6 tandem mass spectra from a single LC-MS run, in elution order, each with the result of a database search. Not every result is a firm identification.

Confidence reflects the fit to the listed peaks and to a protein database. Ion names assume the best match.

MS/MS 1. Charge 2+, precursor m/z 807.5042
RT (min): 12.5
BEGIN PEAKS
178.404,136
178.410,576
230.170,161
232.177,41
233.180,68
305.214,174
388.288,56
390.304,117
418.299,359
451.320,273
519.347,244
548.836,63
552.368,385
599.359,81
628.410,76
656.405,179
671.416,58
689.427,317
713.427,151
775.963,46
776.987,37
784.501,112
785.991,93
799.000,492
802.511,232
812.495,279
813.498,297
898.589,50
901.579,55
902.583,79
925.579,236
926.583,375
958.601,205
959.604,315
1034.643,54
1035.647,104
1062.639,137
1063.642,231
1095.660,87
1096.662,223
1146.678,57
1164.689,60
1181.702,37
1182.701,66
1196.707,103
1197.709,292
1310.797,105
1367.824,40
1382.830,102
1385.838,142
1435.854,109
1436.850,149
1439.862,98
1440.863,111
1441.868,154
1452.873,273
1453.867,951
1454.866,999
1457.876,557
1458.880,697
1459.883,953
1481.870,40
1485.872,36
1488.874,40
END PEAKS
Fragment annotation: y1 451.32; y2 552.37; y3 689.43; y4 802.51; y5 901.58; y6 958.60; y7 1095.66; y8 1196.71; b1 418.30; b2 519.35; b3 656.41; b4 713.43; b5 812.50; b6 925.58; b7 1062.64; y3-H2O 671.42; y4-H2O 784.50; a1 390.30; a3 628.41; a7 1034.64; intact tag 305.21
Ranked matches:
#1 [+304.2071]-LTHGVLHTK[+304.2071] 99%
Cleavages seen: 8 of 8
Stretches of unproven order: none

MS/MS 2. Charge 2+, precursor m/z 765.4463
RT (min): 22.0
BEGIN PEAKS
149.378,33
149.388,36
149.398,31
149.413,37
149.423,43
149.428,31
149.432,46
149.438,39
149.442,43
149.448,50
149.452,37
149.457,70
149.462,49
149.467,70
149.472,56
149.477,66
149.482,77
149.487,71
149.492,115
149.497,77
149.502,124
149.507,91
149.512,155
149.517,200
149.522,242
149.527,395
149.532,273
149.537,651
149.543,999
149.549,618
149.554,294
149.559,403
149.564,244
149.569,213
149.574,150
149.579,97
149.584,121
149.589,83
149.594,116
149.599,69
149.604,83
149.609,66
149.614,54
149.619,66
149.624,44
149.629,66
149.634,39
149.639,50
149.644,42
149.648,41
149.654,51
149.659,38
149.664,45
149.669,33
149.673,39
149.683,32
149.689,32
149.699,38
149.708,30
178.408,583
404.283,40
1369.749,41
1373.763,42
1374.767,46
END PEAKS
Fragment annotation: b1 404.28
Ranked matches:
#1 [+304.2071]-VATAEAMTK[+304.2071] 60%
#2 none of these 40%

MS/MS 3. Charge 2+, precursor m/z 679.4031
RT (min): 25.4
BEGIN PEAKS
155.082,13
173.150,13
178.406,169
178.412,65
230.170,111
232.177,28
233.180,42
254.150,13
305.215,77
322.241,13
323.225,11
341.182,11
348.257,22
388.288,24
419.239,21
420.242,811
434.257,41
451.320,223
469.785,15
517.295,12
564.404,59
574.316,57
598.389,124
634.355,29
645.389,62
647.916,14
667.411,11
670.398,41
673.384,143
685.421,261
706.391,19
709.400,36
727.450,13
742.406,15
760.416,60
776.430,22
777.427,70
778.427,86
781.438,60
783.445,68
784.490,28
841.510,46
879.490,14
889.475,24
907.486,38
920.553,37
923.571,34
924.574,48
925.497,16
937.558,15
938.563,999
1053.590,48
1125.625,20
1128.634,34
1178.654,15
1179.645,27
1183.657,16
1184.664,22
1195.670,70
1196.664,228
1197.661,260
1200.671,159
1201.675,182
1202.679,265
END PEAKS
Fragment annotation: y1 451.32; y2 598.39; y3 685.42; y4 784.49; y5 841.51; y6 938.56; y6^2+ 469.79; b1 420.24; b2 517.30; b3 574.32; b4 673.38; b5 760.42; b6 907.49; y3-H2O 667.41; y6-H2O 920.55; b5-H2O 742.41; b6-H2O 889.48; a4 645.39; a6 879.49; parent-H2O^2+ 670.40; int PG 155.08; int PGV 254.15; int PGVS 341.18; intact tag 305.22
Ranked matches:
#1 [+304.2071]-DPGVSFK[+304.2071] 99%
Cleavages seen: 6 of 6
Stretches of unproven order: none

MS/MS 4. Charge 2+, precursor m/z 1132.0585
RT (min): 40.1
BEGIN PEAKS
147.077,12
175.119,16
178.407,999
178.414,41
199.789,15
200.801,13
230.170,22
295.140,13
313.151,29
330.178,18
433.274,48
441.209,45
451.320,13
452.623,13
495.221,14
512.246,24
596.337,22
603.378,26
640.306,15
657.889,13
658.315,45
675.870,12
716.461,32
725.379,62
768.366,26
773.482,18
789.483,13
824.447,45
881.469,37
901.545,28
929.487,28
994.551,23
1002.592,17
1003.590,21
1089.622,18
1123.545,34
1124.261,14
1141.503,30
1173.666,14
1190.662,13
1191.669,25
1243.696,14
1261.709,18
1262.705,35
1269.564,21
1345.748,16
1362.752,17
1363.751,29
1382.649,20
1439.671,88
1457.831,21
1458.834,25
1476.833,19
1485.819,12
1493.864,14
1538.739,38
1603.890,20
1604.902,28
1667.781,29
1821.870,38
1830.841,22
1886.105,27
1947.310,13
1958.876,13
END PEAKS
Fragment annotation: y1 175.12; y5 640.31; y9 1141.50; y10 1269.56; y11 1382.65; y12 1439.67; y13 1538.74; y14 1667.78; y15 1830.84; b1 433.27; b2 596.34; b3 725.38; b4 824.45; b5 881.47; b6 994.55; parent-NH3^2+ 1123.55
Ranked matches:
#1 [+304.2071]-QYEVGLQNLC[+57.0215]NSYQSR 99%
Cleavages seen: 9 of 15
Stretches of unproven order: N8-N11, S12-S15

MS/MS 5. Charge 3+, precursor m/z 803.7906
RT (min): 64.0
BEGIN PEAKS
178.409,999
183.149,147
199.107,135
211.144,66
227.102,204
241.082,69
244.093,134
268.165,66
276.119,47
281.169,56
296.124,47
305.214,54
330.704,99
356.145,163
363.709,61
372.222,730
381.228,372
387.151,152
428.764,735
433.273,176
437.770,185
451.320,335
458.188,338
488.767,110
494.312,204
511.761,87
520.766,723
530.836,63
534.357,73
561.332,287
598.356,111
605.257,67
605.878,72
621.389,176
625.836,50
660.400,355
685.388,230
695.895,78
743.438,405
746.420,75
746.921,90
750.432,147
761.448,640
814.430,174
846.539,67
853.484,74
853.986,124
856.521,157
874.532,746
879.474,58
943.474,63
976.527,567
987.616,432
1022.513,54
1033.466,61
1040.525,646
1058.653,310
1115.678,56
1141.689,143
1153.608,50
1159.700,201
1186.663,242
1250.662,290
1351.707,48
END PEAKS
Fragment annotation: y1 451.32; y2 598.36; y3 685.39; y4 814.43; y5 943.47; y6 1040.53; y6^2+ 520.77; y7 1153.61; y8 1250.66; y8^2+ 625.84; y9 1351.71; b1 433.27; b2 561.33; b3 660.40; b4 761.45; b5 874.53; b6 987.62; b7 1058.65; b8 1159.70; y2-CH4SO 534.36; y3-CH4SO 621.39; y4-CH4SO 750.43; y5-CH4SO 879.47; y6-CH4SO 976.53; y6-H2O 1022.51; y6-CH4SO^2+ 488.77; y6-H2O^2+ 511.76; y8-CH4SO 1186.66; b4-H2O 743.44; b5-H2O 856.52; b8-H2O 1141.69; a5 846.54; int PL-CO 183.15; int TP 199.11; int PL 211.14; int PE 227.10; int PEE 356.15; intact tag 305.21
Ranked matches:
#1 [+304.2071]-QQVTILATPLPEESM[+15.9949]K[+304.2071] 99%
Cleavages seen: 15 of 15
Stretches of unproven order: none

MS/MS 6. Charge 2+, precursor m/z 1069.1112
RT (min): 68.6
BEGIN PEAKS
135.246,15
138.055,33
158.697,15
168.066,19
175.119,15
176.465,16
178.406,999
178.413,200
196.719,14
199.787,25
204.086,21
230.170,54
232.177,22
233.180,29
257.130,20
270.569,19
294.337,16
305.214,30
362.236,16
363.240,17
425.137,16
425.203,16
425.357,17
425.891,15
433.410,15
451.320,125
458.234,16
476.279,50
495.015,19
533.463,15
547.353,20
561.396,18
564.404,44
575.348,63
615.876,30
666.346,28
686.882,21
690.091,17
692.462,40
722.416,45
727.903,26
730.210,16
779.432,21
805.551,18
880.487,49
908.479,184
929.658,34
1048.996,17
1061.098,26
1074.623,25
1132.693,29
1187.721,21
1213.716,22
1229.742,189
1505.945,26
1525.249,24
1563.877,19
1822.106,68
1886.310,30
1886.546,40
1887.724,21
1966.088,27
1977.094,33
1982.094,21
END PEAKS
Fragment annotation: y1 451.32; y2 564.40; y3 692.46; y4 805.55; y7 1132.69; y8 1229.74; b1 362.24; b2 476.28; b3 575.35; b4 722.42; b5 779.43; b6 908.48; a3 547.35; a6 880.49; int EPPT 425.20; int PPTELQ 666.35; intact tag 305.21
Ranked matches:
#1 [+304.2071]-GNVFGEPPTELQIK[+304.2071] 99%
Cleavages seen: 11 of 13
Stretches of unproven order: P8-E10

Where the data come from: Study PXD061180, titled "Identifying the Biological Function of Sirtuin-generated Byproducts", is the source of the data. The sample was sourced from Homo sapiens. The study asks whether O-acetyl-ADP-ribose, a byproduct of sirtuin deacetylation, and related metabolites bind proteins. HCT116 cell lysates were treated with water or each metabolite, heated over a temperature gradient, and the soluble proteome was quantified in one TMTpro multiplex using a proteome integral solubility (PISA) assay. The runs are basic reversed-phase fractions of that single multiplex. Experimental condition: strain: HCT116; material: cell lysate; extract: soluble fraction after 48-58 °C heat gradient; multiplexed treatments: water control, O-acetyl-ADP-ribose, ADP-ribose, nicotinamide, NAD, AMP (1 mM each). Digested with trypsin. Fragmentation by HCD; spectra measured on Orbitrap Fusion Lumos.